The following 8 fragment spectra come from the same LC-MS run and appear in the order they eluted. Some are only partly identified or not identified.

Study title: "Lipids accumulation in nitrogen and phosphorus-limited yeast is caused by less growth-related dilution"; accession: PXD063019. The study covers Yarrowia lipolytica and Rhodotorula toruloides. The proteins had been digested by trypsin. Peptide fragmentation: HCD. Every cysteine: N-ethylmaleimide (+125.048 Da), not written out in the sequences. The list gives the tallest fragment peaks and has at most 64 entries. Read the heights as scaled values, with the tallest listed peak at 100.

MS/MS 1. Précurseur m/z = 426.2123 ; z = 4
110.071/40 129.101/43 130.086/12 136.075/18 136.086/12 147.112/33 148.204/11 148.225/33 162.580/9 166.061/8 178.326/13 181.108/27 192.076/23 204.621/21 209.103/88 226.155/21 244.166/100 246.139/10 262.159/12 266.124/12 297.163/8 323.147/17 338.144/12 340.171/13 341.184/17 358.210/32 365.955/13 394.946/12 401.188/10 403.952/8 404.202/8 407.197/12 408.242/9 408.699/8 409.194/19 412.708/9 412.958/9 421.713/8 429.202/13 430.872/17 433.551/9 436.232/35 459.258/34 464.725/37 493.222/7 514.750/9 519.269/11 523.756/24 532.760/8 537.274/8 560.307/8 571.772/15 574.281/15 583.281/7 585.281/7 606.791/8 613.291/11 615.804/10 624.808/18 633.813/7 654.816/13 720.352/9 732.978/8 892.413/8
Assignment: AHGGITTHH[Oxidation]VDTTNPK
Assignment confidence: weak, 40%
Lower-ranked matches: AHGGITTH[Oxidation]HVDTTNPK (very weak, 35%); something else (very weak, 25%)
The site of the modification is ambiguous.
Peaks accounted for, assuming the first: imm. H 110.071, y1-H2O 129.101, y1-NH3 130.086, y1 147.112, a2 181.108, b2 209.103, y2-H2O 226.155, y2 244.166, b3 266.124, b4 323.147, y3-NH3 341.184, y3 358.210, precursor-H2O^4+ 421.713, b5 436.232, y4 459.258, b9^2+ 464.725, b6-H2O 519.269, y9-H2O^2+ 523.756, y9^2+ 532.760, b6 537.274, y5 560.307, b11^2+ 571.772, y10-H2O^2+ 574.281, y10^2+ 583.281, b12-H2O^2+ 613.291, y11-H2O^2+ 624.808, y11^2+ 633.813

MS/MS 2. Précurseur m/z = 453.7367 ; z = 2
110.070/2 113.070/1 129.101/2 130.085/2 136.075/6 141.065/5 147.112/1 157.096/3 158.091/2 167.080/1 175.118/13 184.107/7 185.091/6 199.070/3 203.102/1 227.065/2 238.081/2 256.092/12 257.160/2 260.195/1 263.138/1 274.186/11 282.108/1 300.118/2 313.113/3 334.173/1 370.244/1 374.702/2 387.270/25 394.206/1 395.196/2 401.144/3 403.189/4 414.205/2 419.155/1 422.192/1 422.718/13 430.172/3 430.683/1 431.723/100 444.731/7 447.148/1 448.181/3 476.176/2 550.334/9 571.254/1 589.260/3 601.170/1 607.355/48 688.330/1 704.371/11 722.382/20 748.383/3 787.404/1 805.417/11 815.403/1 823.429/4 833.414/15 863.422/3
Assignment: T[Dehydrated]TDGYLVR
Assignment confidence: weak, 45%
Lower-ranked matches: TT[Dehydrated]DGYLVR (weak, 45%)
The site of the modification is ambiguous.
Peaks accounted for, assuming the first: imm. Y 136.075, a2 157.096, y1-NH3 158.091, b2-H2O 167.080, y1 175.118, b2 185.091, y2-NH3 257.160, y2 274.186, b3-H2O 282.108, b3 300.118, internal GYL 334.173, y3-NH3 370.244, y3 387.270, precursor-H2O^2+ 444.731, y4 550.334, y5 607.355, y6-H2O 704.371, y6 722.382, y7-H2O 805.417, y7 823.429

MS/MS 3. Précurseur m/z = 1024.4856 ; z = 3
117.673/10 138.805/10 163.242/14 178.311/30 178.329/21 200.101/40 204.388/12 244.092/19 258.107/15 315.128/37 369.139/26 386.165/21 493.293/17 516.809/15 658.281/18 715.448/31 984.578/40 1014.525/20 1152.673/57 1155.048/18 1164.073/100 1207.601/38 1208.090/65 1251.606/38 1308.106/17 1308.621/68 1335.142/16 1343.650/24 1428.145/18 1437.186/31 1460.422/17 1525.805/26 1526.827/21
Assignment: AQDAANSSPSDSGAATN[Deamidated]GQSTPAPTAPTLTRK
Assignment confidence: moderate, 70%
Lower-ranked matches: AQDAANSSPSDSGAATNGQ[Deamidated]STPAPTAPTLTRK (very weak, 5%); something else (very weak, 25%)
The site of the modification is ambiguous.
Peaks accounted for, assuming the first: b2 200.101, internal QD 244.092, internal DAA 258.107, b3 315.128, b4-NH3 369.139, b4 386.165, b7 658.281, y6 715.448, y9 984.578, y21^2+ 1014.525, y11 1152.673, y24^2+ 1164.073, y25^2+ 1207.601, y27^2+ 1308.106, y28-NH3^2+ 1335.142, y28^2+ 1343.650, y30-NH3^2+ 1428.145, y15 1525.805

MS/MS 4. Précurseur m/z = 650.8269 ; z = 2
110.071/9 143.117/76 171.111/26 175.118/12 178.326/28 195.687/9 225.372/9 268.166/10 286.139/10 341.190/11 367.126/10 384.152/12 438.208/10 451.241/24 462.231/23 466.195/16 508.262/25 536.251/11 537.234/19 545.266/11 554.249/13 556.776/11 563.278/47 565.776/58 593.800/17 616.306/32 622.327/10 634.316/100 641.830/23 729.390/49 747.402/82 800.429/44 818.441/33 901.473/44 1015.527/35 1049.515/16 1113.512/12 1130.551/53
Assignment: GIDNT[Dehydrated]ALATASER
Assignment confidence: strong, 85%
Lower-ranked matches: something else (very weak, 15%)
Peaks accounted for: a2 143.117, b2 171.111, y1 175.118, internal T[Dehydrated]AL 268.166, b3 286.139, internal DNT[Dehydrated]A 384.152, y9^2+ 451.241, y4 462.231, b5-NH3 466.195, y10^2+ 508.262, b6-H2O 536.251, b6-NH3 537.234, y5-H2O 545.266, b6 554.249, y11-H2O^2+ 556.776, y5 563.278, y11^2+ 565.776, y6-H2O 616.306, y12^2+ 622.327, y6 634.316, precursor-H2O^2+ 641.830, y7-H2O 729.390, y7 747.402, y8-H2O 800.429, y8 818.441, y9 901.473, y10 1015.527, y11-NH3 1113.512, y11 1130.551

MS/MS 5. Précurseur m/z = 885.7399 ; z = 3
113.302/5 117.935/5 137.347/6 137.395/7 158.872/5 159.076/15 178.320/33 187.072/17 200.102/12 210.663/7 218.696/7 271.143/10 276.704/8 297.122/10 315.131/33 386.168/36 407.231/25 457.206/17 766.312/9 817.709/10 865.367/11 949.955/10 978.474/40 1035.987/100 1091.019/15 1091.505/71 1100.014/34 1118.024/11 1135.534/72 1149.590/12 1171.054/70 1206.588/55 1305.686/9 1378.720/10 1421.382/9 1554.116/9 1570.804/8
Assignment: DAQAAQN[Deamidated]GQAEGAHVGPTVQMGEPYK
Assignment confidence: strong, 90%
Peaks accounted for: a2 159.076, b2 187.072, internal AQ 200.102, internal AQA 271.143, b3-H2O 297.122, b3 315.131, b4 386.168, y3 407.231, b5 457.206, y18^2+ 949.955, y19^2+ 978.474, y20^2+ 1035.987, y21-H2O^2+ 1091.019, y21-NH3^2+ 1091.505, y21^2+ 1100.014, y22^2+ 1135.534, y23^2+ 1171.054, y11 1206.588

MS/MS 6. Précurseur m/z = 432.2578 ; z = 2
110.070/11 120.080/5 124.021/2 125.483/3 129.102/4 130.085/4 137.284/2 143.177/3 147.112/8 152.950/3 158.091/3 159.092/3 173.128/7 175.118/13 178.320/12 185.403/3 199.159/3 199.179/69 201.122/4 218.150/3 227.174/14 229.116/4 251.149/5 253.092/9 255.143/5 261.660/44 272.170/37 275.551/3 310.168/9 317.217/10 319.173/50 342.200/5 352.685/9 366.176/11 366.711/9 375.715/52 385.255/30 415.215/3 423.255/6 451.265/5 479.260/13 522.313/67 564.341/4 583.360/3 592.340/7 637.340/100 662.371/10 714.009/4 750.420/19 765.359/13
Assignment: LLDHLPR
Assignment confidence: very strong, 99%
Peaks accounted for: imm. H 110.070, y1-NH3 158.091, y1 175.118, a2 199.179, internal LD-CO 201.122, b2 227.174, internal LD 229.116, internal HL 251.149, internal DH 253.092, y2-NH3 255.143, y4^2+ 261.660, y2 272.170, y5-H2O^2+ 310.168, y5^2+ 319.173, b3 342.200, internal LDH 366.176, y6-H2O^2+ 366.711, y6^2+ 375.715, y3 385.255, precursor-H2O^2+ 423.255, a4 451.265, b4 479.260, y4 522.313, b5 592.340, y5 637.340, y6 750.420

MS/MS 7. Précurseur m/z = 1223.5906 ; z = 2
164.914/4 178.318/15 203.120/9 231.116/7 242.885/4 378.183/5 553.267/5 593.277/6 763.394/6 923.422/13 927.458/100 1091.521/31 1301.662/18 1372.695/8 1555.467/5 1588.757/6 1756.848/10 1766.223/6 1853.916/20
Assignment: MVFSQPPATDAPLPAPSTSSSETK
Assignment confidence: strong, 90%
Peaks accounted for: a2 203.120, b2 231.116, b3 378.183, b5 593.277, y9 923.422, y19^2+ 927.458, y11 1091.521, y13 1301.662, y14 1372.695, y16 1588.757, y18 1756.848, y19 1853.916

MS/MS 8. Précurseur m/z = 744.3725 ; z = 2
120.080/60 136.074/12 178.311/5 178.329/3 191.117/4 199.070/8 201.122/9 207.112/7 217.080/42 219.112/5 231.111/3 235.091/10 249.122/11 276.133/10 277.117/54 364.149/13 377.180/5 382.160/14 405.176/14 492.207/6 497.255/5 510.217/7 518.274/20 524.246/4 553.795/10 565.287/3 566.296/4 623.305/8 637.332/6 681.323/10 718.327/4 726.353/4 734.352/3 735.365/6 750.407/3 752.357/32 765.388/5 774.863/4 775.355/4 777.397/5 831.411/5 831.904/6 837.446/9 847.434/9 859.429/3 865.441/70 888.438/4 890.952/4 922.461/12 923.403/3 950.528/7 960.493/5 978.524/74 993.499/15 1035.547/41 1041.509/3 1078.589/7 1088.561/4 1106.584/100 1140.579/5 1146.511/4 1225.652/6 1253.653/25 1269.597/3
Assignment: DILSHDALIGAFES
Assignment confidence: very strong, 99%
Peaks accounted for: imm. F 120.080, internal AF-CO 191.117, a2 201.122, y2-H2O 217.080, internal AF 219.112, y2 235.091, internal FE-CO 249.122, internal GAF 276.133, internal FE 277.117, y3-H2O 364.149, y3 382.160, internal GAFE 405.176, y5-H2O 492.207, y5 510.217, b10^2+ 518.274, b11^2+ 553.795, b5 566.296, y6 623.305, b6 681.323, b7-H2O 734.352, precursor-H2O^2+ 735.365, b7 752.357, a8 837.446, b8-H2O 847.434, b8 865.441, y9 922.461, a9 950.528, b9 978.524, b10 1035.547, y10-H2O 1041.509, a11 1078.589, b11-H2O 1088.561, b11 1106.584, a12 1225.652, b12 1253.653